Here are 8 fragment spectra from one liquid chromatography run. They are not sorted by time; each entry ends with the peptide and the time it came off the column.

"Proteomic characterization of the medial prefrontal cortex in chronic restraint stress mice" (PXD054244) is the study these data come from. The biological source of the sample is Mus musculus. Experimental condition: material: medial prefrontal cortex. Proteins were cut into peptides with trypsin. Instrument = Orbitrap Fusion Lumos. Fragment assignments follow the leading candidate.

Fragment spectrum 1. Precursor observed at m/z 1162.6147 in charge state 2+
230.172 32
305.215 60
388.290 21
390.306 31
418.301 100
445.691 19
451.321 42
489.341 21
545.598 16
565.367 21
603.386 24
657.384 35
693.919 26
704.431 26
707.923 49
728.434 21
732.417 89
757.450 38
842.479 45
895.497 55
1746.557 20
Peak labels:
b1 418.30
b4 732.42
cleaved tag 305.22
b5 895.50
y4 842.48
y1 451.32
a1 390.31
a4 704.43
b3 603.39
y3 728.43
b2 489.34
y2 565.37
Suggested sequence: [+304.2071]-IANEYPEDFVNYNK[+304.2071]
Certainty: very strong, 99%
Elution time: 43.8 minutes

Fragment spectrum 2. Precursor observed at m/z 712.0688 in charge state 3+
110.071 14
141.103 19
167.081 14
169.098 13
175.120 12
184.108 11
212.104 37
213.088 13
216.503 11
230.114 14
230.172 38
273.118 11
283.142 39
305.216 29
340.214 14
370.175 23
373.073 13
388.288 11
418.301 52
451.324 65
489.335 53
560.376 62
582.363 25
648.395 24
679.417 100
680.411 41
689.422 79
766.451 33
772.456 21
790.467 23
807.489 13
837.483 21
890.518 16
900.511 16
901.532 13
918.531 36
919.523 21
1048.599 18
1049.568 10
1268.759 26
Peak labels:
y3 679.42
b4 689.42
y1 451.32
b3 560.38
b2 489.34
b1 418.30
APN internal 283.14
PN internal 212.10
b6 918.53
y4 766.45
cleaved tag 305.22
y2 582.36
b5 790.47
PNAS internal 370.18
y5 837.48
b5-H2O 772.46
PA-CO internal 141.10
y7 1048.60
b6-H2O 900.51
TQ internal 230.11
y3^2 340.21
PA internal 169.10
PN-CO internal 184.11
Suggested sequence: [+304.2071]-LAAETQPAPNASPMK[+304.2071]
Certainty: very strong, 99%
Elution time: 31.9 minutes

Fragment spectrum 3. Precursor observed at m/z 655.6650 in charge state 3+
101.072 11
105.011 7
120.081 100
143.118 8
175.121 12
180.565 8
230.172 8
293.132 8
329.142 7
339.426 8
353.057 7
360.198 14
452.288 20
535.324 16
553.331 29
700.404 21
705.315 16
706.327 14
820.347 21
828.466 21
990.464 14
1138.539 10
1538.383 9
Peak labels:
Imm-F 120.08
b2 553.33
b4 828.47
b3 700.40
y7 820.35
b1 452.29
y6 705.32
b2-H2O 535.32
y9 990.46
y3 360.20
y1 175.12
Imm-Q 101.07
Suggested sequence: [+304.2071]-FTFQFGLDSEEGQR
Certainty: very strong, 99%
Elution time: 51.6 minutes

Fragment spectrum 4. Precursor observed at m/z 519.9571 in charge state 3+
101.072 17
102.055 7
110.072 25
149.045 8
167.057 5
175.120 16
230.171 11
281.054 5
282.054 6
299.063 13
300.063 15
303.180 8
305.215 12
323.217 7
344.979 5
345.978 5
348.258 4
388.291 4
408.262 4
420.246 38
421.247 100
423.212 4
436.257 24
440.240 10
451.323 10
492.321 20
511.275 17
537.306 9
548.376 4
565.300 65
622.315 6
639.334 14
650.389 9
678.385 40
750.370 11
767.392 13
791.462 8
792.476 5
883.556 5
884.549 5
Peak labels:
b2 565.30
b3 678.39
Imm-H 110.07
b1 436.26
y4 511.28
Imm-Q 101.07
y1 175.12
y5 639.33
y6 767.39
cleaved tag 305.22
y6-NH3 750.37
y3 440.24
a2 537.31
a3 650.39
b4 791.46
y2 303.18
Imm-E 102.06
y5-NH3 622.32
y3-NH3 423.21
a1 408.26
Suggested sequence: [+304.2071]-MELLQQAHQR
Certainty: very strong, 99%
Elution time: 30.7 minutes

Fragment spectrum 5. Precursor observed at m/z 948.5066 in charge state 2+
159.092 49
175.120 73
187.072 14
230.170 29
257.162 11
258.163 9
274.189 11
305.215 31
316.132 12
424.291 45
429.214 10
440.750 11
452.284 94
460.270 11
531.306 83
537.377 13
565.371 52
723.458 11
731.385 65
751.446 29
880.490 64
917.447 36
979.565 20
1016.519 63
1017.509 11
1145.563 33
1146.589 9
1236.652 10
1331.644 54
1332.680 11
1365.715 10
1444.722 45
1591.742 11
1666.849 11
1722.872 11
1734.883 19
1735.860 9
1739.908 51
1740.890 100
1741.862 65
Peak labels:
b1 452.28
y4 531.31
y1 175.12
y6 731.39
b4 880.49
y9 1016.52
y11 1331.64
b2 565.37
Imm-W 159.09
a1 424.29
y12 1444.72
y8 917.45
y10 1145.56
cleaved tag 305.22
b3 751.45
b5 979.57
GE internal 187.07
a2 537.38
WE internal 316.13
y2-NH3 257.16
a3 723.46
y2 274.19
y3 460.27
LWE internal 429.21
b9 1365.72
b8 1236.65
Suggested sequence: [+304.2071]-FLWEVGEAEAWVR
Certainty: very strong, 99%
Elution time: 58.8 minutes

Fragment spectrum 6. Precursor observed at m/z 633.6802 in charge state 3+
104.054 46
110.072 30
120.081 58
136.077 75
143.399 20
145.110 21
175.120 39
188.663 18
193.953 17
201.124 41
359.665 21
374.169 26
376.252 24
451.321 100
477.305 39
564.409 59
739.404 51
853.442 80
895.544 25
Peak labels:
y1 451.32
b5 853.44
Imm-Y 136.08
y2 564.41
Imm-F 120.08
b4 739.40
Imm-M 104.05
b2 477.31
b1 376.25
Suggested sequence: [+304.2071]-ATFDNMTSYLK[+304.2071]
Certainty: very strong, 99%
Elution time: 47.3 minutes

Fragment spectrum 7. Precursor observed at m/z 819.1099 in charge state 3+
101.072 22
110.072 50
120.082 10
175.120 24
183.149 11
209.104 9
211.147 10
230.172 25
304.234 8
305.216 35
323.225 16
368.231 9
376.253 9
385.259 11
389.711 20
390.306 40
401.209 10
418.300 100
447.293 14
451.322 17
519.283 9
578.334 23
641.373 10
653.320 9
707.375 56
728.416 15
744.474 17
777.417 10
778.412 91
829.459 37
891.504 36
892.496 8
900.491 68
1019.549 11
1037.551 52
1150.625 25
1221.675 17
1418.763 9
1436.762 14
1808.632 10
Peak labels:
b5 778.41
y8 900.49
b4 707.38
y9 1037.55
Imm-H 110.07
y7 829.46
b6 891.50
cleaved tag 305.22
y10 1150.63
y1 175.12
b3 578.33
Imm-Q 101.07
y11 1221.68
y6 728.42
b2 447.29
y13 1436.76
PL-CO internal 183.15
y3 385.26
b7 1019.55
y5 641.37
PL internal 211.15
y3-NH3 368.23
HA internal 209.10
b1 376.25
b11 1418.76
y9^2 519.28
Suggested sequence: [+304.2071]-AAMEALQSQALHATSQQPLR
Certainty: very strong, 99%
Elution time: 40.8 minutes

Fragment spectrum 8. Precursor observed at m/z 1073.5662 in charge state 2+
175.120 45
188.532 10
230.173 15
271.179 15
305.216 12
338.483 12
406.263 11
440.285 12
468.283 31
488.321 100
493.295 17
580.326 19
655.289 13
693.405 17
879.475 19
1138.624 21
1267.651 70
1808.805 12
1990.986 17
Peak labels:
y4 488.32
y11 1267.65
y1 175.12
y10 1138.62
b6 879.48
b3 580.33
b2 493.30
b4 693.41
y2-NH3 271.18
cleaved tag 305.22
b1 406.26
Suggested sequence: [+304.2071]-TSSIADEGTYTLDSILR
Certainty: very strong, 99%
Elution time: 53.9 minutes